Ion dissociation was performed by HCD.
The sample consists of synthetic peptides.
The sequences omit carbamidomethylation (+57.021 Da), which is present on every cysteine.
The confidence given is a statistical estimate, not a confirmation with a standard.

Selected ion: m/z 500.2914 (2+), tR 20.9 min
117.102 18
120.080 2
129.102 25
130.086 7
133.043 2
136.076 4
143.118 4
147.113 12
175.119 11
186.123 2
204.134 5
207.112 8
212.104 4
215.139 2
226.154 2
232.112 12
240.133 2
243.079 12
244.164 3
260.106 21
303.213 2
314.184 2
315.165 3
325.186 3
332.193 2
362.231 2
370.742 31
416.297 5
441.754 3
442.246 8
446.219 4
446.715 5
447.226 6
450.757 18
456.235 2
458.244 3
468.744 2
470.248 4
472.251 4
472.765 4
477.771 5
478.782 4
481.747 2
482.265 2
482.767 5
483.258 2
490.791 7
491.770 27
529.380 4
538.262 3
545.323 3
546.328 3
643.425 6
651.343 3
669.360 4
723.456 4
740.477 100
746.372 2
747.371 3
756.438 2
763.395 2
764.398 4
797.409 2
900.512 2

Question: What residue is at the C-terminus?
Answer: Arginine [R].

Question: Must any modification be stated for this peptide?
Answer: No modifications to list.

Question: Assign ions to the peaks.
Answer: 175.119 [y1 +R], 303.213 [y2 +K], 416.297 [y3 +I], 529.380 [y4 +I], 643.425 [y5 +N], 740.477 [y6 +P], 370.742 [y6++], 900.512 [y7 +C], 450.757 [y7++], 260.106 [b2 +VC], 723.456 [y6-NH3], 362.231 [y6-NH3++], 442.246 [y7-NH3++], 232.112 [a2], 212.104 [int PN], 325.186 [int PNI], 133.043 [Imm-C(cam)]

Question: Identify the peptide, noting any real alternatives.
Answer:
- VCPNIIKR (prob. 0.99)

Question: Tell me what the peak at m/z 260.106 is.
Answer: m/z 260.106 is b2: the first 2 residues (VC), charge 1+.

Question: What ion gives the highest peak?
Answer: It is y6 at m/z 740.477: the last 6 residues (PNIIKR), charge 1+.

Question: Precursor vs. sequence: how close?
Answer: -1.3 ppm, based on a calculated m/z of 500.2920.